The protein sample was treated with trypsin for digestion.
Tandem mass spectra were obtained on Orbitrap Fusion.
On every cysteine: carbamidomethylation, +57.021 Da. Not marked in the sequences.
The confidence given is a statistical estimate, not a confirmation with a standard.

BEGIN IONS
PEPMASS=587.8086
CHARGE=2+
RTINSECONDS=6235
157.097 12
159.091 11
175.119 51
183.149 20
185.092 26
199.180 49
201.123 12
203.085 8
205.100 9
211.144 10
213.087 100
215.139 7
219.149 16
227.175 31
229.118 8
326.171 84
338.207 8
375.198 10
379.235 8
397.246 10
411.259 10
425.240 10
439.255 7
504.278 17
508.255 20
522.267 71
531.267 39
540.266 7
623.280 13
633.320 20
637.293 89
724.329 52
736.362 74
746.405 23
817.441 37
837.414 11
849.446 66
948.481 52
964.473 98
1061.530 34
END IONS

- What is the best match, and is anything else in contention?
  {"LPDLVDFAER": "99%"}

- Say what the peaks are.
  213.087 → int PD
964.473 → y8+
637.293 → y5+
326.171 → b3+
736.362 → y6+
522.267 → y4+
849.446 → y7+
175.119 → y1+
531.267 → y9++
1061.530 → y9+
185.092 → int PD-CO
183.149 → a2+
201.123 → int DL-CO
375.198 → y3+
411.259 → a4+
425.240 → int PDLV
211.144 → b2+
229.118 → int DL
540.266 → int PDLVD
439.255 → b4+

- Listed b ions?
  b2, b3 and b4.